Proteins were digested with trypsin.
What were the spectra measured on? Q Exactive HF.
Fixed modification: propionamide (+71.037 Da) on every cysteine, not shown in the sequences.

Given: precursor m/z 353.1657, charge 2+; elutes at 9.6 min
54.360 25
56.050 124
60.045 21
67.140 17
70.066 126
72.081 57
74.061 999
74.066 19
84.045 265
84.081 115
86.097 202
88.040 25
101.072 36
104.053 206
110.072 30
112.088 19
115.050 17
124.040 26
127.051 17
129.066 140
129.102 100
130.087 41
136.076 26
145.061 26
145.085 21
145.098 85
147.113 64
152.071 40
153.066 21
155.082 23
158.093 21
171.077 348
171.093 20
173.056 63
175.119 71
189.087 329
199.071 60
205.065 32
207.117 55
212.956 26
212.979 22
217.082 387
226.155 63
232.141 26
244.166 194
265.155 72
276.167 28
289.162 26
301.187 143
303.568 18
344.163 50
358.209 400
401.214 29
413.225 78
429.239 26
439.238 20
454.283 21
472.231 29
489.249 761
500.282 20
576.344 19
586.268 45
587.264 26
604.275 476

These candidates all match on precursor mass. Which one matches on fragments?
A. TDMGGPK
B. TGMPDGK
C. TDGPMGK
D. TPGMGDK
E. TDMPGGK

TDMGGPK, option A.

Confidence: firm
Ion assignments: 70.066 immonium P | 74.061 a1 | 84.081 immonium K-NH3 | 88.040 immonium D | 104.053 immonium M | 115.050 GG internal | 129.102 y1-H2O | 130.087 y1-NH3 | 147.113 y1 | 155.082 GP internal | 171.093 y4-NH3^2 | 189.087 a2 | 199.071 b2-H2O | 217.082 b2 | 226.155 y2-H2O | 244.166 y2 | 301.187 y3 | 344.163 precursor-H2O^2 | 358.209 y4 | 489.249 y5 | 586.268 y6-H2O | 604.275 y6